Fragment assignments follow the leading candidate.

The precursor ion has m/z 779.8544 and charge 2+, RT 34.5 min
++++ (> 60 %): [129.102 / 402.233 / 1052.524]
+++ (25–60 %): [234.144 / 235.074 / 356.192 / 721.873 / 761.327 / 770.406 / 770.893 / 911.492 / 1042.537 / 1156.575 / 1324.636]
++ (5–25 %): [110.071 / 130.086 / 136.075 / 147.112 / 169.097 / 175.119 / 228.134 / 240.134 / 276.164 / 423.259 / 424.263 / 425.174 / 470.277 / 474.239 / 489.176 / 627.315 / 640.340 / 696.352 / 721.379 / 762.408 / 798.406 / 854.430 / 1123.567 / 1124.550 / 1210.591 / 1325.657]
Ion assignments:
129.10 → y1-18
130.09 → y1-17
147.11 → y1
235.07 → b2
489.18 → b6-18
696.35 → y6
854.43 → y8
1052.52 → y10
1123.57 → y11
1210.59 → y12
1324.64 → y14
Interpretation: M[Oxidation]SGGSAPTGTSSFEVK
Confidence in the match: highly likely, 90%
Molecular formula: C64H103N17O26S
Calculated mass: 1557.6981 Da
Mass error: -2.5 ppm
Cleavages seen: 7 of 15
Precursor neutral mass: 1557.694 Da
Order taken from the database: M1-S2, P7-T8, G9-T10, S11-V15
Probable second peptide in the scan: RPISADSAIMNPASK (2+), giving y2 234.14, y4 402.23, b6 640.34, b8 798.41, b9 911.49, b10 1042.54, b11 1156.58

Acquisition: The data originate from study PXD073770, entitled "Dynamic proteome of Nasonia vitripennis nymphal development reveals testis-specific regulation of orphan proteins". The origin of the sample is Nasonia vitripennis. Proteolysis was carried out with trypsin. Tandem mass spectra were obtained on Q Exactive HF.